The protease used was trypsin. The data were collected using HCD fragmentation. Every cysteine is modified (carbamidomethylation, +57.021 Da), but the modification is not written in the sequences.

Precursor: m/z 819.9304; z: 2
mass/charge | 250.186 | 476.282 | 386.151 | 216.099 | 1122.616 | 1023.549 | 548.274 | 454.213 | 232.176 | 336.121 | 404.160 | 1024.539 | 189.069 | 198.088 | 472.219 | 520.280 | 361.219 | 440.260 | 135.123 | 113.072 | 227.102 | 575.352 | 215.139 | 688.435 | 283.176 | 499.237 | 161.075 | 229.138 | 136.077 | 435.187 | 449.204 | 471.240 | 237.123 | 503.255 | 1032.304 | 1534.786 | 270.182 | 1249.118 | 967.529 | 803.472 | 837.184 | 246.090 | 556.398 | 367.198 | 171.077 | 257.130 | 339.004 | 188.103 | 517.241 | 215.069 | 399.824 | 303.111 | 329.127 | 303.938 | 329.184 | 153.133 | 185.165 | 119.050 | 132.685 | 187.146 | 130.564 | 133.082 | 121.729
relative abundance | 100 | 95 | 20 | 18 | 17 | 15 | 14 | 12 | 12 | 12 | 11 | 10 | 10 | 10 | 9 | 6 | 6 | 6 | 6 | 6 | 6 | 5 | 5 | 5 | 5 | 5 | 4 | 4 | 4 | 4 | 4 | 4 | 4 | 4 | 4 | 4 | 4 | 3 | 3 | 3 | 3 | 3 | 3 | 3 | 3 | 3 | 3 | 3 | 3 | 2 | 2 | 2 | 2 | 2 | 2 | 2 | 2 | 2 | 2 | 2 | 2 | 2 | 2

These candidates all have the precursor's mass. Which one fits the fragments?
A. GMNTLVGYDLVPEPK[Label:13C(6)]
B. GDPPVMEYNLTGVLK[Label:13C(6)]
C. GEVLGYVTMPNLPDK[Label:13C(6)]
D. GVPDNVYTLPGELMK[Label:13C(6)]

Choice A, GMNTLVGYDLVPEPK[Label:13C(6)]. Looking at matched b and y ions, we get 11 for A, 1 for B, 1 for C and 1 for D.

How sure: 0.99
Ion assignments: 250.186 = y(2), 476.282 = y(4), 386.151 = b(4)-H2O, 216.099 = int(NT), 1122.616 = y(10), 1023.549 = y(9), 232.176 = y(2)-H2O, 336.121 = int(GYD), 404.160 = b(4), 189.069 = b(2), 198.088 = int(NT-H2O), 361.219 = y(3)-H2O, 135.123 = y(1)-H2O, 227.102 = int(PE), 575.352 = y(5), 215.139 = int(TL), 688.435 = y(6), 499.237 = b(5)-H2O, 161.075 = a(2), 136.077 = immonium Y, 435.187 = int(VGYD), 449.204 = int(GYDL), 270.182 = int(LVG), 246.090 = int(MN), 188.103 = int(NT-CO), 517.241 = b(5), 303.111 = b(3), 329.184 = int(NTL), 153.133 = y(1), 187.146 = int(TL-CO)